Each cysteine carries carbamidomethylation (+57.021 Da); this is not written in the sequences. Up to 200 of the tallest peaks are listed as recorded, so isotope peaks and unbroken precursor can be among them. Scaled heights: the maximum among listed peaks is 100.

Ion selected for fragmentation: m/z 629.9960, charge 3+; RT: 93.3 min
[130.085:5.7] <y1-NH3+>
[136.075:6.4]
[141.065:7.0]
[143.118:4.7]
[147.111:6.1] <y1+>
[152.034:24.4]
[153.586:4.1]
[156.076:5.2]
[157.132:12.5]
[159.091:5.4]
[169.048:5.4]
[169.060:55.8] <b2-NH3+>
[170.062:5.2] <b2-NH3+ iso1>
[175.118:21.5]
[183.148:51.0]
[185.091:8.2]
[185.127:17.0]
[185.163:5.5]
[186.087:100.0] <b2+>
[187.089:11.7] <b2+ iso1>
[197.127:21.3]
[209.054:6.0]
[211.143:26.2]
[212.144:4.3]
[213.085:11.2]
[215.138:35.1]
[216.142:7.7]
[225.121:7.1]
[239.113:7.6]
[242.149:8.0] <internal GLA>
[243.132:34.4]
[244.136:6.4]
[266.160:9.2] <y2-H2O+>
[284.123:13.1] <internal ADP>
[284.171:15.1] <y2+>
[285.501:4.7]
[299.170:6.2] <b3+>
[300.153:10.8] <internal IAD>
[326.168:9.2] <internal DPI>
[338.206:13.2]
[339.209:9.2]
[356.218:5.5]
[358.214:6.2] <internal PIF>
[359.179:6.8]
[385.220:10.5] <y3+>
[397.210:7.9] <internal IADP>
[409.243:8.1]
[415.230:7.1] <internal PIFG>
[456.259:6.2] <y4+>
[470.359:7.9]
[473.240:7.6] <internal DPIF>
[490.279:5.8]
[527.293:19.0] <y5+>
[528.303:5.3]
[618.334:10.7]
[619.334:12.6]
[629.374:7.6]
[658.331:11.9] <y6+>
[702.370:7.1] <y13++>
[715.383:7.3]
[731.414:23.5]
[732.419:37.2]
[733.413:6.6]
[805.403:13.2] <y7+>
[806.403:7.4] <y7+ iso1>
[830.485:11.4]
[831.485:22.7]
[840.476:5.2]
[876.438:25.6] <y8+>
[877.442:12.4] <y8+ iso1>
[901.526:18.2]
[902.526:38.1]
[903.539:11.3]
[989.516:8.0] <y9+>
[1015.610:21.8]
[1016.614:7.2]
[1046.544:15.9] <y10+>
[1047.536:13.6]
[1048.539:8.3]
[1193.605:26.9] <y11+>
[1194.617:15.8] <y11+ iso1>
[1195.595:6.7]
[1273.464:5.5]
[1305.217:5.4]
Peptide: GQIADPIFGLAFMAATHK, probability 99%
Chemical formula: C87H134N22O23S
Precursor error: -2.7 ppm
Explained intensity: 40%
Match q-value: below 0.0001
From protein: Novel STAND NTPase 5 domain-containing protein (NITMOv2_0746, A0A0K2G995)
Residues: 624-641
Observed mass: 1886.966 Da

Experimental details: Organism of origin: Nitrospira moscoviensis. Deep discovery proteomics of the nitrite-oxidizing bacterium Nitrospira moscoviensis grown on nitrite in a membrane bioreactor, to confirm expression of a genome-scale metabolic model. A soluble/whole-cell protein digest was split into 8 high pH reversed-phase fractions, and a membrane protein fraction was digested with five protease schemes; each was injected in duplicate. Recorded for this sample: run type: fraction series; strain: M-1; genome: NZ_CP011801.1; material: cells; medium: NOB mineral salts medium with nitrite; setting: membrane bioreactor, steady state; extract: soluble protein fraction, high pH reversed-phase fractionated; fraction: high pH fraction 8. Protein cleavage by trypsin. MS/MS acquired on Q Exactive.